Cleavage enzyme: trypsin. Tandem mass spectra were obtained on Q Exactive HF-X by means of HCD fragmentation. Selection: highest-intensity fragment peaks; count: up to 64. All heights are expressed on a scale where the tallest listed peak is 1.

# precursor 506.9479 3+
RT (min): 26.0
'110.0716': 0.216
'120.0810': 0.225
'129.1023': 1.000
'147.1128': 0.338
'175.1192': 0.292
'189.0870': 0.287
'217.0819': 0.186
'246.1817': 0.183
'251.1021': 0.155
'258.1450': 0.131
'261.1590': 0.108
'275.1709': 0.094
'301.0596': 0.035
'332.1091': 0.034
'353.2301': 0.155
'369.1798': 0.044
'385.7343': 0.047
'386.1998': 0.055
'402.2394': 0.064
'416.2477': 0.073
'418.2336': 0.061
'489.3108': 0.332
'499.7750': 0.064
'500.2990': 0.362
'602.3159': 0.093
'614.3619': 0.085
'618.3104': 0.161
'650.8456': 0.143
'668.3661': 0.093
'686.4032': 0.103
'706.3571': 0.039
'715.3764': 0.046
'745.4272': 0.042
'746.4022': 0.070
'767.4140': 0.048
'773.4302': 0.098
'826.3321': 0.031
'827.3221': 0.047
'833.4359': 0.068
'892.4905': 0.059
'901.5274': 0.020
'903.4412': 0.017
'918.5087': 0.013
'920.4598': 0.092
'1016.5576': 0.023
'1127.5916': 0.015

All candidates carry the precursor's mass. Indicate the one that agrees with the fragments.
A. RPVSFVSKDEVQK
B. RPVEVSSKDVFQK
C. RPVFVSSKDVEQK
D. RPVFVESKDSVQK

RPVFVSSKDVEQK, option C.

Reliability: 0.99
Peaks accounted for: 120.08 = immonium F, 129.10 = y1-H2O, 147.11 = y1, 258.15 = y2-NH3, 275.17 = y2, 353.23 = b3, 386.20 = y3-H2O, 499.78 = b9-H2O(2+), 500.30 = b4, 618.31 = y5, 686.40 = b6, 746.40 = y6, 773.43 = b7, 833.44 = y7, 901.53 = b8, 903.44 = y8-NH3, 920.46 = y8, 1016.56 = b9